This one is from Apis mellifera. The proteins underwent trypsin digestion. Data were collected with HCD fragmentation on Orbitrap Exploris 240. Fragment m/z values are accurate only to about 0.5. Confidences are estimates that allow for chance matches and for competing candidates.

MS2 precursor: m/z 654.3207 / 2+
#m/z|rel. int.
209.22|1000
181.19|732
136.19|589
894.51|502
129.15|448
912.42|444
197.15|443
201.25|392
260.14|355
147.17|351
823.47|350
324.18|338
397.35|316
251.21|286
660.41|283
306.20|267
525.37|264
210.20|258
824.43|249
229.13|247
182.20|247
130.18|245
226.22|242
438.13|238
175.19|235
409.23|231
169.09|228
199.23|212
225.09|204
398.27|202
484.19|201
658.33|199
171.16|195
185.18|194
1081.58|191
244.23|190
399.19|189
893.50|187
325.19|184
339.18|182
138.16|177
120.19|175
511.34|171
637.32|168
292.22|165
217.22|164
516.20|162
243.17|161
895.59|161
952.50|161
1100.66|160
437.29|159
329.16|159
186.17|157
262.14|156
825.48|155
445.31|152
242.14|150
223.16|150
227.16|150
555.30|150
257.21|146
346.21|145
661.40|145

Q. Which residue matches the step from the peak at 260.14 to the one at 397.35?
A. Spacing 137.21 -> histidine (H), residue mass 137.06.

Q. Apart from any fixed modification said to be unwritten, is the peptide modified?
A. No reportable modification.

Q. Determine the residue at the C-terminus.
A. Q, glutamine.

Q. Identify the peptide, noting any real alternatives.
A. HADLSQTASHLQ
Est. probability: 0.99

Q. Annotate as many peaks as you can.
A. y1-H2O = 129.15 | y1 = 147.17 | a2 = 181.19 | b2 = 209.22 | y2-H2O = 242.14 | y2-NH3 = 243.17 | y2 = 260.14 | b3-H2O = 306.20 | b3 = 324.18 | y3 = 397.35 | a4 = 409.23 | b4 = 437.29 | y4 = 484.19 | y5 = 555.30 | b9-H2O = 893.50 | y10-H2O = 1081.58

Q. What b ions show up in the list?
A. b2, b3 and b4.